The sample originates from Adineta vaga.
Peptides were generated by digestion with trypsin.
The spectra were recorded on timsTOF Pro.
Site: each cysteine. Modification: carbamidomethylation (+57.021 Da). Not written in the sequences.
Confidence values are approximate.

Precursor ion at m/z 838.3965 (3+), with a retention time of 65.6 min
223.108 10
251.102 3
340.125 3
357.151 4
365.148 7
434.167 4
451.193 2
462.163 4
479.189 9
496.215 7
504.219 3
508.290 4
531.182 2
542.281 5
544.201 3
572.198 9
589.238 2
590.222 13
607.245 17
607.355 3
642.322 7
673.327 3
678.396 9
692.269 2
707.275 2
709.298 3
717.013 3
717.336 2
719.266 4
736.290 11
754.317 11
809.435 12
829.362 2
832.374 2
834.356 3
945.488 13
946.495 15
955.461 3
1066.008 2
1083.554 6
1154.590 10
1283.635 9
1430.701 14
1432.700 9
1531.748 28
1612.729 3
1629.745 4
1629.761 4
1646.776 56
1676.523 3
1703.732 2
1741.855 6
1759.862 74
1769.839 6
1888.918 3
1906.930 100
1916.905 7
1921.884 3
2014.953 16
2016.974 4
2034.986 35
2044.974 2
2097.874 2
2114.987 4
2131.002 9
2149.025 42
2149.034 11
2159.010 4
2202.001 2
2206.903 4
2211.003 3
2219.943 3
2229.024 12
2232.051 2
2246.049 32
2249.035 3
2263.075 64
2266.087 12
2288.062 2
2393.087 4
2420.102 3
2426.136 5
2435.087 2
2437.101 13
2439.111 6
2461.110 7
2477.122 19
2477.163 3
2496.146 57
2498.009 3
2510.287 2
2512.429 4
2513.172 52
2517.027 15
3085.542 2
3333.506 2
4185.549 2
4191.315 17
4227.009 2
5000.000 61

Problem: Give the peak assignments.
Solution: a2 = 223.108, b2 = 251.102, int NNQ = 357.151, b3 = 365.148, a4 = 451.193, b4-NH3 = 462.163, b4 = 479.189, int NNQF = 504.219, y4 = 508.290, b5-H2O = 589.238, b5-NH3 = 590.222, b5 = 607.245, y11^2 = 642.322, y18^3 = 717.013, b6 = 754.317, y18-H2O^2 = 1066.008, y11 = 1283.635, y12 = 1430.701, y13 = 1531.748, y14-NH3 = 1629.745, y14 = 1646.776, y15-H2O = 1741.855, y15 = 1759.862, y16-H2O = 1888.918, y16 = 1906.930, y17-H2O = 2016.974, y17 = 2034.986, y18-H2O = 2131.002, y18 = 2149.025, y19-NH3 = 2246.049, y19 = 2263.075, y20 = 2426.136, prec = 2513.172

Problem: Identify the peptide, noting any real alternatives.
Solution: SYNNQFLDTFDAHHMAIYAVR - 0.99